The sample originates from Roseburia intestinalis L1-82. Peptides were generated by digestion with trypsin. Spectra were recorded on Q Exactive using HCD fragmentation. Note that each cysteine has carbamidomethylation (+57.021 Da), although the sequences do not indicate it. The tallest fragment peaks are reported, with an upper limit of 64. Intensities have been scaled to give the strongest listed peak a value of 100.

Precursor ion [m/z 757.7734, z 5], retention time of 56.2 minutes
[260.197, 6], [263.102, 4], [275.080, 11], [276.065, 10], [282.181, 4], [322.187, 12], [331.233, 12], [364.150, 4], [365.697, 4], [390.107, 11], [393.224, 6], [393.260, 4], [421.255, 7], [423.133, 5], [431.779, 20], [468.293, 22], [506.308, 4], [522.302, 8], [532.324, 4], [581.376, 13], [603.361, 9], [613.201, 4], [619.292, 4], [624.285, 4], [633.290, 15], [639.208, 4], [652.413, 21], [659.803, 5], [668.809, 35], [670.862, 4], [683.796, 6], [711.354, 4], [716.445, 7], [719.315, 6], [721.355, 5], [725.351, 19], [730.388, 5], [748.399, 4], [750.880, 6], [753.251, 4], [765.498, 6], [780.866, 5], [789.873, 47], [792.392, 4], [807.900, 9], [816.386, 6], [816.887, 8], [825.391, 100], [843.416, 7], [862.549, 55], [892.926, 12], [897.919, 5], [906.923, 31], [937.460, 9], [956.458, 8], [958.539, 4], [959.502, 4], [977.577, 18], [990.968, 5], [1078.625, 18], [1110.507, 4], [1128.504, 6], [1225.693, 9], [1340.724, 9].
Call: LVAHTGMDAMTHAIEAYVSTANCDFTDPLALHAIK (99%)
Elemental formula: C165H258N44O52S3
Matched intensity: 88%
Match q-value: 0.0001
Source protein: Alcohol dehydrogenase, iron-dependent (adhE, C7GES6)
Protein's organism: Roseburia intestinalis
Observed mass: 3783.831 Da
Identified fragments:
[260.197, 6] <y2>, [263.102, 4] <int. DF>, [275.080, 11] <int. NC>, [276.065, 10] <int. CD>, [282.181, 4] <int. PLA>, [322.187, 12] <int. HAI>, [331.233, 12] <y3>, [364.150, 4] <int. EAY>, [365.697, 4] <unassigned>, [390.107, 11] <int. NCD>, [393.224, 6] <int. ALHA>, [393.260, 4] <a4>, [421.255, 7] <b4>, [423.133, 5] <int. CDF>, [431.779, 20] <y8(2+)>, [468.293, 22] <y4>, [506.308, 4] <unassigned>, [522.302, 8] <b5>, [532.324, 4] <int. PLALH>, [581.376, 13] <y5>, [603.361, 9] <int. PLALHA>, [613.201, 4] <unassigned>, [619.292, 4] <unassigned>, [624.285, 4] <b12-H2O(2+)>, [633.290, 15] <b12(2+)>, [639.208, 4] <unassigned>, [652.413, 21] <y6>, [659.803, 5] <b13-H2O(2+)>, [668.809, 35] <b13(2+)>, [670.862, 4] <y12(2+)>, [683.796, 6] <unassigned>, [711.354, 4] <unassigned>, [716.445, 7] <unassigned>, [719.315, 6] <unassigned>, [721.355, 5] <unassigned>, [725.351, 19] <b14(2+)>, [730.388, 5] <unassigned>, [748.399, 4] <unassigned>, [750.880, 6] <y13(2+)>, [753.251, 4] <unassigned>, [765.498, 6] <y7>, [780.866, 5] <b15-H2O(2+)>, [789.873, 47] <b15(2+)>, [792.392, 4] <unassigned>, [807.900, 9] <y14(2+)>, [816.386, 6] <b16-H2O(2+)>, [816.887, 8] <b16-H2O(2+) isotope>, [825.391, 100] <b8>, [843.416, 7] <y15(2+)>, [862.549, 55] <y8>, [892.926, 12] <unassigned>, [897.919, 5] <b17-H2O(2+)>, [906.923, 31] <b17(2+)>, [937.460, 9] <y17(2+)>, [956.458, 8] <b18(2+)>, [958.539, 4] <unassigned>, [959.502, 4] <unassigned>, [977.577, 18] <y9>, [990.968, 5] <b19-H2O(2+)>, [1078.625, 18] <y10>, [1110.507, 4] <b11-H2O>, [1128.504, 6] <unassigned>, [1225.693, 9] <y11>, [1340.724, 9] <y12>.